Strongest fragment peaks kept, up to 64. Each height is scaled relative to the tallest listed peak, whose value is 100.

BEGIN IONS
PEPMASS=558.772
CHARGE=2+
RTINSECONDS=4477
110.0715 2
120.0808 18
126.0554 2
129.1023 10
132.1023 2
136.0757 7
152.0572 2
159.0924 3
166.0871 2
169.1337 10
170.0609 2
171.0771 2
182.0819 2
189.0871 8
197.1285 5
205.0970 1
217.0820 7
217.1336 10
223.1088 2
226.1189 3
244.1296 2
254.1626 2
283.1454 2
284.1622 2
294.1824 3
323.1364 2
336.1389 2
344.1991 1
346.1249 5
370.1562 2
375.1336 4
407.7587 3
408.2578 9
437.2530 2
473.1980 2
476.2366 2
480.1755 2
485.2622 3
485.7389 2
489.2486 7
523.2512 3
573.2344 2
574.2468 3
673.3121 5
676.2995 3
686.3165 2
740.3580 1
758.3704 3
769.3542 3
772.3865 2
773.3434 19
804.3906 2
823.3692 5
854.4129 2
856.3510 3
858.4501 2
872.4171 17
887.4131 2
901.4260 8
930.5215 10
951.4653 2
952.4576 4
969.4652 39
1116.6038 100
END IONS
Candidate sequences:
* FPVSYNDKF	confident, 99%
Protein match: N-alpha-acetyltransferase 50 (NAA50, Q9GZZ1) | Location: 27-35 | Measured neutral mass: 1115.529 Da
Peaks accounted for:
120.0808,F immonium
136.0757,Y immonium
166.0871,y1
217.1336,a2
284.1622,PVS internal
294.1824,y2
344.1991,b3
476.2366,b8²⁺
480.1755,SYND internal
523.2512,y4
676.2995,PVSYND internal
686.3165,y5
773.3434,y6
823.3692,b7
854.4129,y7-H2O
872.4171,y7
951.4653,b8
952.4576,y8-NH3
969.4652,y8

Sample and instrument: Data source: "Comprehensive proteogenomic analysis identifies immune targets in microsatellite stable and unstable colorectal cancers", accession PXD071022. Source organism: Homo sapiens. The sample: material: primary tumor tissue (rectum); clinical group: rectum adenocarcinoma; extract: HLA class I peptides (W6/32 immunoprecipitation). Proteolytic digestion was not part of the sample preparation. Mass spectrometer: Orbitrap Ascend.